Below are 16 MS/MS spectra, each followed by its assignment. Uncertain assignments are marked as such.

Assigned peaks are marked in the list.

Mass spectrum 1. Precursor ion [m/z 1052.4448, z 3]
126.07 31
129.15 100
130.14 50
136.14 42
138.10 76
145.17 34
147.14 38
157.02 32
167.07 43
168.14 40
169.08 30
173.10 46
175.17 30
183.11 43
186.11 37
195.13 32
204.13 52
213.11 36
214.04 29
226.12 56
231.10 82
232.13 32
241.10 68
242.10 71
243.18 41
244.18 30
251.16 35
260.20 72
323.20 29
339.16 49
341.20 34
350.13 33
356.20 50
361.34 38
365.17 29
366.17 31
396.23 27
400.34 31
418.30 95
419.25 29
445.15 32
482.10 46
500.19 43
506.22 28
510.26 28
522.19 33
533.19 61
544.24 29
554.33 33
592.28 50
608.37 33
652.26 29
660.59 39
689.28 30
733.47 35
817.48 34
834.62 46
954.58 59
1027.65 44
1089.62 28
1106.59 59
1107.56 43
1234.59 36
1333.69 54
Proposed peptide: no reliable match

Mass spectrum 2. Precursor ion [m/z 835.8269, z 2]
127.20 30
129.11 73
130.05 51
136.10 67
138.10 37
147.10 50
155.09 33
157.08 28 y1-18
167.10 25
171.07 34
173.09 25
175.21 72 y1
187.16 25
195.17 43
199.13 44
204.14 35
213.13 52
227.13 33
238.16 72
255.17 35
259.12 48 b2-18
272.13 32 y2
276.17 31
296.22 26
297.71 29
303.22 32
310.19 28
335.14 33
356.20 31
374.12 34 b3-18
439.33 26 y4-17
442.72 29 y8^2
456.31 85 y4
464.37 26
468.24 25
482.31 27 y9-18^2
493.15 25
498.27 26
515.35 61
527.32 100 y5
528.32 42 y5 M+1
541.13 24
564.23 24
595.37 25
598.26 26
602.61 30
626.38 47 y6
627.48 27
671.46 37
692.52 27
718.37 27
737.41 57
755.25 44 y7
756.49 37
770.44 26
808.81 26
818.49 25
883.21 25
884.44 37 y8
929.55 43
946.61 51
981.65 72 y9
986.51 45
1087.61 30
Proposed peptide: EM[+15.9949]DMS[+79.9663]PEEVAPSPR (prob. 0.90); alternatively EMDM[+15.9949]S[+79.9663]PEEVAPSPR (prob. 0.10)
Too few site-determining ions to place the modification firmly.
Precursor error: +1.6 ppm
Bonds covered: 8 of 13

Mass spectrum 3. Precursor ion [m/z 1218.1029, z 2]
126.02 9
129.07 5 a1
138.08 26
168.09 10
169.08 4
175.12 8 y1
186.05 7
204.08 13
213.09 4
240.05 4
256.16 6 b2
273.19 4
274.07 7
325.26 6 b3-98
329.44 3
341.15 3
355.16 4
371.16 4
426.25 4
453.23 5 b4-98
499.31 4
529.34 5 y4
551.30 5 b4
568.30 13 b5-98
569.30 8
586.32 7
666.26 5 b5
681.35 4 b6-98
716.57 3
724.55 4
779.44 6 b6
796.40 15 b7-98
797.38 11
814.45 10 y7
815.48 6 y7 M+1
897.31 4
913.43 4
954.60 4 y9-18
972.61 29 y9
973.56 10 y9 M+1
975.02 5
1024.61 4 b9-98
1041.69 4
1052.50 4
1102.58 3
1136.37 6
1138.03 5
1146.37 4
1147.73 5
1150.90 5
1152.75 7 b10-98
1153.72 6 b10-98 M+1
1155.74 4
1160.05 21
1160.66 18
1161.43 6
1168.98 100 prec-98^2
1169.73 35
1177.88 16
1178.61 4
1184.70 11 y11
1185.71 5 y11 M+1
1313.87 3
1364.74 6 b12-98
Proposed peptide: RVS[+79.9663]QDLDVEKPDASPTSLQLR isolated at M+1 (prob. 0.99)
Bonds covered: 9 of 20

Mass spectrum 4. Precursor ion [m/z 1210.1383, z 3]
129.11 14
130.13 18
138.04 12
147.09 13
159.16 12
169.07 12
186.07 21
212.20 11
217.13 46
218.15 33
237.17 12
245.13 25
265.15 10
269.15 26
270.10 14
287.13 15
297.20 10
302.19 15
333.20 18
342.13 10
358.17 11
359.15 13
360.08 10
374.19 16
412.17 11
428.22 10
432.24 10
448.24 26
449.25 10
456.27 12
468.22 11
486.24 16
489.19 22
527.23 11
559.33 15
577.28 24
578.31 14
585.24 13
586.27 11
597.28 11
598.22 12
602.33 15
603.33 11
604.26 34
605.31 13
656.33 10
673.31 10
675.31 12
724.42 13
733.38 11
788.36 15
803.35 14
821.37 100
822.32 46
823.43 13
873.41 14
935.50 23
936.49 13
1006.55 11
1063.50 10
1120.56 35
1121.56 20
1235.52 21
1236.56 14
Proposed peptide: none found

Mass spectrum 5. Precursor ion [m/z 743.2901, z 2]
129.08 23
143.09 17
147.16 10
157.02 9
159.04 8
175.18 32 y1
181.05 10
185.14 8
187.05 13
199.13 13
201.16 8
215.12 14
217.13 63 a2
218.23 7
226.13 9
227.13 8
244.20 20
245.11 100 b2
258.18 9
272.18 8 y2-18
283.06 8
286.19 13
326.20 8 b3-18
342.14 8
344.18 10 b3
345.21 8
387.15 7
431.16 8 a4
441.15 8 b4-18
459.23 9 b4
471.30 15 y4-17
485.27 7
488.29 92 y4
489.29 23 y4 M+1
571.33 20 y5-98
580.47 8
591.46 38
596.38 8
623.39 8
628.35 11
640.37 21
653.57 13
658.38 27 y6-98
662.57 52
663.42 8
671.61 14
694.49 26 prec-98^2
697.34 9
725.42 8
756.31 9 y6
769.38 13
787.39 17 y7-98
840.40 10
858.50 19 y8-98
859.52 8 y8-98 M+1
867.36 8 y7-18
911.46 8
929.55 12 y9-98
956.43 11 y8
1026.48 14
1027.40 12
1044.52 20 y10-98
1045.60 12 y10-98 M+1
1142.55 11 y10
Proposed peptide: DEVDAAEST[+79.9663]PTDR (prob. 0.75); alternatively DEVDAAES[+79.9663]TPTDR (prob. 0.25)
Too few site-determining ions to place the modification firmly.

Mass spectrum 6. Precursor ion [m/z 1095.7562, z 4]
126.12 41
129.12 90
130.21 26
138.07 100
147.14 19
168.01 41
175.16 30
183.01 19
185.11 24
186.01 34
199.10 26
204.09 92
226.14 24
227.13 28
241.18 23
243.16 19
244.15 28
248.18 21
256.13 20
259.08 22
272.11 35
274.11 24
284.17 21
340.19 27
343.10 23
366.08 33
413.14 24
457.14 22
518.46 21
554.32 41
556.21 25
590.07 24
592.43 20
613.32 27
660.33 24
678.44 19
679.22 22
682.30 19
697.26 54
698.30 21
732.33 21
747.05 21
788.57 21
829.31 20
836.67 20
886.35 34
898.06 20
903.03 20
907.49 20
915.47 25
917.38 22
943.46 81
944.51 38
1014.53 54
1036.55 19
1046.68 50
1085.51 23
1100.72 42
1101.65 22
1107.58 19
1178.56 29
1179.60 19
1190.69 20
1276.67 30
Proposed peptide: no confident match

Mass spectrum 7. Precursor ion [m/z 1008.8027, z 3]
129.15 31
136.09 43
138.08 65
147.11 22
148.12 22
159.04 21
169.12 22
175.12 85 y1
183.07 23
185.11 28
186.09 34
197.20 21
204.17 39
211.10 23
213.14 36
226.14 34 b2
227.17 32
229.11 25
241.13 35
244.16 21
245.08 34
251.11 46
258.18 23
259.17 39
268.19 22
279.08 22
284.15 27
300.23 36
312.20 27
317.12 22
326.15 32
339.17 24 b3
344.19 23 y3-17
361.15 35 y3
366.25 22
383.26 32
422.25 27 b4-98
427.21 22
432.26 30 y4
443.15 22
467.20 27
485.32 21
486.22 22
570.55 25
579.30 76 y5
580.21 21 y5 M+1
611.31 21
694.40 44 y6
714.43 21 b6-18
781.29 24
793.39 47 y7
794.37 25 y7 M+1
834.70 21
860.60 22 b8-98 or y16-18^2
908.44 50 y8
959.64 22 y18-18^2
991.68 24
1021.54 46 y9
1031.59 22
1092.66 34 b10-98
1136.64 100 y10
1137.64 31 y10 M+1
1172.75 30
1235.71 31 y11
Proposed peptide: KPIT[+79.9663]PDLLMTPSDQGDVDLDVDFAADR (prob. 0.95)
Precursor error: +0.9 ppm
Bonds covered: 12 of 26

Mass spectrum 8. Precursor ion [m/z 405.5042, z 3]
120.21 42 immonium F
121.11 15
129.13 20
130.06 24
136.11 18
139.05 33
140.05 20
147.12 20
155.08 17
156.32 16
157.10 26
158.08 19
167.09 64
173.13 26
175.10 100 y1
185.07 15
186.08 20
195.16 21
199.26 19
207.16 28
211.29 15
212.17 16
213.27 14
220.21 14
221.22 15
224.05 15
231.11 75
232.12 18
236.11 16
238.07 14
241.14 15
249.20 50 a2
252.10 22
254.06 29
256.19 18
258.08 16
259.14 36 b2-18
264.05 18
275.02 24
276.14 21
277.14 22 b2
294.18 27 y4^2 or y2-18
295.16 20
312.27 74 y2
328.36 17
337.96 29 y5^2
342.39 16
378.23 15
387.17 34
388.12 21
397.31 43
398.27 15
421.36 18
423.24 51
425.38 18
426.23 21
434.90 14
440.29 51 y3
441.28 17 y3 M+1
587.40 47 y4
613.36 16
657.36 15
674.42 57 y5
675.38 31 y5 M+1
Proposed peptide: EFS[+79.9663]PSFQHR (prob. 0.95)
Precursor error: -0.8 ppm
Bonds covered: 6 of 8

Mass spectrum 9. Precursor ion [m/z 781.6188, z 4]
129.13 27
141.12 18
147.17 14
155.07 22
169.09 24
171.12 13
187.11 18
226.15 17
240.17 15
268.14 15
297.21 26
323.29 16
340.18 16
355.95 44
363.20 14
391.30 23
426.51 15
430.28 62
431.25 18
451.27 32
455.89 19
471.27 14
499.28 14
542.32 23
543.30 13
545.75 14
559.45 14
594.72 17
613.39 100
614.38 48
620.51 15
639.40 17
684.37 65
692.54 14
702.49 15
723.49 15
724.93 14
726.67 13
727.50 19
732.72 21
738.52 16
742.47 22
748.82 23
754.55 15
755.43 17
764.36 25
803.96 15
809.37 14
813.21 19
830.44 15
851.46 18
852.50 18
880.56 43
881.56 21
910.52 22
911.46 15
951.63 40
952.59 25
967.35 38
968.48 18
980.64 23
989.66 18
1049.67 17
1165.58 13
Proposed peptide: unknown

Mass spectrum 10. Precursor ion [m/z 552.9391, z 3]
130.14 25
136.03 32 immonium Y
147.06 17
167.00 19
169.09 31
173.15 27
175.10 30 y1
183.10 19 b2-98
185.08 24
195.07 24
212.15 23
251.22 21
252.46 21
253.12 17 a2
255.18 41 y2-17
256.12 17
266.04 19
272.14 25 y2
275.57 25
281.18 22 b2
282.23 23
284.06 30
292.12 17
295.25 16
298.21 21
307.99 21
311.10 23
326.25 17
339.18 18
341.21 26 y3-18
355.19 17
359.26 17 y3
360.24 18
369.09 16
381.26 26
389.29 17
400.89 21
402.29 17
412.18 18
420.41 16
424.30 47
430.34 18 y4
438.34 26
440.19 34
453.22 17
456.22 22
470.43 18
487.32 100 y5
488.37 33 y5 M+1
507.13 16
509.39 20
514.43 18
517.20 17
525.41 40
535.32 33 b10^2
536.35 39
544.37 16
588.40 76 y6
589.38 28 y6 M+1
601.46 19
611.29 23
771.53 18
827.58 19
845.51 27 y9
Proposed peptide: LS[+79.9663]PAYSLGSLTGASPR (prob. 0.55); alternatively LSPAYS[+79.9663]LGSLTGASPR (prob. 0.30); alternatively LSPAYSLGS[+79.9663]LTGASPR (prob. 0.10)
Too few site-determining ions to place the modification firmly.

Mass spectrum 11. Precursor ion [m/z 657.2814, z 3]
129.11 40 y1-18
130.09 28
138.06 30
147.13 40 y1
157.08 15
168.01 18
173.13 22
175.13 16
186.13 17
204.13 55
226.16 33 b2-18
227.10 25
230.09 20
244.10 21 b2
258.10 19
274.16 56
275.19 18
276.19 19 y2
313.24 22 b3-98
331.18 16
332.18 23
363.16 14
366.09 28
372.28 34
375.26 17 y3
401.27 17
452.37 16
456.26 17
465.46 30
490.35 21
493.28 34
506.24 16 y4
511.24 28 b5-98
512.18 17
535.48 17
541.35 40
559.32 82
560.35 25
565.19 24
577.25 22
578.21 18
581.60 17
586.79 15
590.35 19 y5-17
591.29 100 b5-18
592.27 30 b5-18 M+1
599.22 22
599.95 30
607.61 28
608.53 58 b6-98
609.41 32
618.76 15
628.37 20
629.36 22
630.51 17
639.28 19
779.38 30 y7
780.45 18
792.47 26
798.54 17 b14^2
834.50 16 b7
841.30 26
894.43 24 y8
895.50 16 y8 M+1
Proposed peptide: SRS[+79.9663]PTPQNQDGDTMVEK (prob. 0.80); alternatively SRSPT[+79.9663]PQNQDGDTMVEK (prob. 0.15)
Too few site-determining ions to place the modification firmly.

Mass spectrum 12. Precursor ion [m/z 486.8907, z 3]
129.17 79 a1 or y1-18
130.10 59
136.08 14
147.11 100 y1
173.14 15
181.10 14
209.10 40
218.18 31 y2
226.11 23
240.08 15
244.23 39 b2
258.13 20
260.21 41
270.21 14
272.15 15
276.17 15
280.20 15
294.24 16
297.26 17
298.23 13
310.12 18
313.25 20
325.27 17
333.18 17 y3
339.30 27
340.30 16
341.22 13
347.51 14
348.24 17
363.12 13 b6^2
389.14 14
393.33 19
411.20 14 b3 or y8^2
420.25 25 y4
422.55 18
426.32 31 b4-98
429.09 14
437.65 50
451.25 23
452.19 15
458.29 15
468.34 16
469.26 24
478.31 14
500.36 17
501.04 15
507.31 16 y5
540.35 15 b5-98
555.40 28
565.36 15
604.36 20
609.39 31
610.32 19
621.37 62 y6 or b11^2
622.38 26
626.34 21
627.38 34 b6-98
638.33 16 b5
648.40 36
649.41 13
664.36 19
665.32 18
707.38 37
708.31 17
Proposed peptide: RSS[+79.9663]LNSINSSDAK (prob. 0.65); alternatively RS[+79.9663]SLNSINSSDAK (prob. 0.35)
Too few site-determining ions to place the modification firmly.

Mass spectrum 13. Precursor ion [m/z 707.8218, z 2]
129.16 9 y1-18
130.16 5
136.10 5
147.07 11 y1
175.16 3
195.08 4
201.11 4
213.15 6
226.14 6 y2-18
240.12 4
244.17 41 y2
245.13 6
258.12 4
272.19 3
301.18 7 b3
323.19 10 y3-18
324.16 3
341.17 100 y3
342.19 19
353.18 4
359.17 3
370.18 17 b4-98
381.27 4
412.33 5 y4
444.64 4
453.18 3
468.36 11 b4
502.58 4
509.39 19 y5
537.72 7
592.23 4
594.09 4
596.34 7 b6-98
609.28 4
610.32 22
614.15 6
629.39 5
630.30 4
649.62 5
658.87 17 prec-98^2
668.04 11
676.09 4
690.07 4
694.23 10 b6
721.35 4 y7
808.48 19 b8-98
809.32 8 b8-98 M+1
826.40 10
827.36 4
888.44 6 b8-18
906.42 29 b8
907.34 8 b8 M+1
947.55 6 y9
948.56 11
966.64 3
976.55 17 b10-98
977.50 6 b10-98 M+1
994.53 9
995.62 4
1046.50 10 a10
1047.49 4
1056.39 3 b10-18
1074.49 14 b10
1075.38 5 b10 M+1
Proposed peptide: SGRS[+79.9663]PEPDPAPPK (prob. 0.98)
Precursor error: +0.1 ppm
Bonds covered: 8 of 12

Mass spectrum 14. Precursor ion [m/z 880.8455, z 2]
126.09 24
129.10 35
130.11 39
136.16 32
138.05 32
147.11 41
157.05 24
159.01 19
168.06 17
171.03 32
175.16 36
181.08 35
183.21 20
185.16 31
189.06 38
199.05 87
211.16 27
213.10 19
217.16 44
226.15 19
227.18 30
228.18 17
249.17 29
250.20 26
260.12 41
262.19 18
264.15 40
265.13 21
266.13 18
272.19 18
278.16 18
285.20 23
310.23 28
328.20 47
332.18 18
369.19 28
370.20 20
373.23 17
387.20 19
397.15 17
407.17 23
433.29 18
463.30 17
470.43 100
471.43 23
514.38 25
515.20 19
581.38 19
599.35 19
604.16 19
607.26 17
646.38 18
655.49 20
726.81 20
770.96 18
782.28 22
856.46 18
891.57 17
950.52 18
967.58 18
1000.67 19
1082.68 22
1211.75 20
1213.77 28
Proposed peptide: not identified

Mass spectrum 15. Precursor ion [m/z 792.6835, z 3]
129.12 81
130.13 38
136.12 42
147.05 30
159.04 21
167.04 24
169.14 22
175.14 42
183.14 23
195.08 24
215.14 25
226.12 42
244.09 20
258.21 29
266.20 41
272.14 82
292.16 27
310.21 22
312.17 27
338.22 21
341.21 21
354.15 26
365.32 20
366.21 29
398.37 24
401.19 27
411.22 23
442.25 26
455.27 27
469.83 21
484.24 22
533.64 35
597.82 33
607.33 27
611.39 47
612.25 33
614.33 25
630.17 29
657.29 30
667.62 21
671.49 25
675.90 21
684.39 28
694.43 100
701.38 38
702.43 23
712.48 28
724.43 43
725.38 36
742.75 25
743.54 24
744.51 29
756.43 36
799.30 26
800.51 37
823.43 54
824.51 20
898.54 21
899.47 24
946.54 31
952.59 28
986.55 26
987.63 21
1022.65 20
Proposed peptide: no reliable match

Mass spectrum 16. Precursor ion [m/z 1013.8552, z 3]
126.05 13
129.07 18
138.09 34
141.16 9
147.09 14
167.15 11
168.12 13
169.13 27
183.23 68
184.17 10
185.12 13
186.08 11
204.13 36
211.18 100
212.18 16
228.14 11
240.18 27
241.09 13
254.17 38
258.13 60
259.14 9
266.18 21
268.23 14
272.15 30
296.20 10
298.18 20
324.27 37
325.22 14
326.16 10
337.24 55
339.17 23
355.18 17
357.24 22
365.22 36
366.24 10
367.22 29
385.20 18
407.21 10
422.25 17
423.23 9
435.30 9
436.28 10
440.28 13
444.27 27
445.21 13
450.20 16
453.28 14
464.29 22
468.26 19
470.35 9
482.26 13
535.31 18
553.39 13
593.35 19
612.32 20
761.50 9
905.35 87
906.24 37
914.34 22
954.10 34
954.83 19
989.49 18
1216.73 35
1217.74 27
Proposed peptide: unidentified

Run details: The material is from Mus musculus. Mass spectrometer used: Orbitrap Fusion Lumos. Fragment tolerance: 0.5 m/z.